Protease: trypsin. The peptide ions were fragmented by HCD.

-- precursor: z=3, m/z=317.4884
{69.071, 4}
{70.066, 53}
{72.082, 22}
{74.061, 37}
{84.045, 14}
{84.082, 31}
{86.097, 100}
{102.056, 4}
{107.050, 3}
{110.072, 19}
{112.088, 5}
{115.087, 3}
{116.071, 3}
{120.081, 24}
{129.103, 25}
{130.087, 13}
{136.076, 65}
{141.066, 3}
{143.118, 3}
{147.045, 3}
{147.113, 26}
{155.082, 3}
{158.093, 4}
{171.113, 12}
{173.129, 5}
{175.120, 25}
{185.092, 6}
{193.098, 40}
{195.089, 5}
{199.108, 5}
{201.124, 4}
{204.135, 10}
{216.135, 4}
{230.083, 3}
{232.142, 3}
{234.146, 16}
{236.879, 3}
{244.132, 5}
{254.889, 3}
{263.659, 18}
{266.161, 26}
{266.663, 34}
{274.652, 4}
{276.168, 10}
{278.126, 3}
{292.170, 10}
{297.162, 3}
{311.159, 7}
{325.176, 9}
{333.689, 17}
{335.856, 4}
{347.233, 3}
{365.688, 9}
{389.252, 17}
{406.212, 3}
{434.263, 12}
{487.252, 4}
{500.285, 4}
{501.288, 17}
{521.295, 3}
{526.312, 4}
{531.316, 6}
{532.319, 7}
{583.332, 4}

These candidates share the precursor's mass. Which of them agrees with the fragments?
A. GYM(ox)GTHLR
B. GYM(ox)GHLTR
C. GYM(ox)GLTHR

Answer: B (GYM(ox)GHLTR). Matched b and y ion counts: 6 for A, 8 for B and 6 for C.

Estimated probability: 0.99
Matched peaks: 175.120 [y1 +R], 276.168 [y2 +T], 389.252 [y3 +L], 526.312 [y4 +H], 263.659 [y4^2], 583.332 [y5 +G], 292.170 [y5^2], 365.688 [y6^2 +M(ox)], 158.093 [y1-NH3], 333.689 [y6-CH4SO^2], 193.098 [a2], 74.061 [imm T], 86.097 [imm L/I], 110.072 [imm H], 112.088 [imm R-NH3], 136.076 [imm Y]